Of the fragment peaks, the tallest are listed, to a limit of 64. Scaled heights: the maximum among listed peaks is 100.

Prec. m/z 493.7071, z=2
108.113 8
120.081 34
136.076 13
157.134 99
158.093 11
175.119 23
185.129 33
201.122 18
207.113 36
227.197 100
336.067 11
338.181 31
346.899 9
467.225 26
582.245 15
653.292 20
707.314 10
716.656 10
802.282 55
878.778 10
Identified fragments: 175.119 is y1 +R; 338.181 is y2 +Y; 467.225 is y3 +E; 582.245 is y4 +D; 653.292 is y5 +A; 802.282 is y6 +C(+45.99); 185.129 is b2 +AL; 158.093 is y1-NH3; 157.134 is a2; 336.067 is int C(+45.99)AD; 136.076 is imm Y
Candidate sequences:
1. ALC(+45.99)ADEYR | 99%
Modifications: methylthio (MMTS) blocking on C3
Chemical formula: C40H63N11O14S2
Intensity explained: 59%
Bond coverage: 6 of 7
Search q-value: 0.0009
Protein match: Insulin receptor substrate 4 (IRS4, O14654)
Residues the ladder does not order: A1-L2

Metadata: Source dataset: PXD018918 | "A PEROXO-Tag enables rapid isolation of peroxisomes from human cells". organism=Homo sapiens. The sample: strain: HEK293T; material: whole-cell lysate; extract: none (whole-cell digest); pool: Control-PEROXO and HA-PEROXO cells combined, high pH fractionated. For digestion, trypsin was used. Tandem mass spectra were obtained on Q Exactive HF-X.